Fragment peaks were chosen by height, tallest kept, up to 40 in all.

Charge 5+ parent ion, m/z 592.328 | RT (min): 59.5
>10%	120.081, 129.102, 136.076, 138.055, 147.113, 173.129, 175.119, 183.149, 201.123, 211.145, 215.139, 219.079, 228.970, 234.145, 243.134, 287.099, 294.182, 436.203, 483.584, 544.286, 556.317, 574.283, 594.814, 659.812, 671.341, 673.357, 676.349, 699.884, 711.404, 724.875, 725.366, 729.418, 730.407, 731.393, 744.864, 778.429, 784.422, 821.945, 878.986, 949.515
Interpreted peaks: 147.11 is y1, 673.36 is y11²⁺, 778.43 is y13²⁺, 821.95 is y14²⁺, 949.52 is y17²⁺, 729.42 is b7, 129.10 is y1-H2O, 215.14 is y4-NH3²⁺, 711.40 is b7-H2O, 136.08 is Y immonium
Peptide: GKEVTLTIAM(+15.99)AAISPLIEDKNHYISVK
Confidence in the match: 60%
Precursor neutral mass: 2956.604 Da

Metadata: Recorded for this sample: organism: Metallosphaera javensis; material: whole cells; treatment: none (host monoculture). Peptides were generated by digestion with trypsin. Acquisition details: instrument Orbitrap Exploris 480, fragmentation HCD.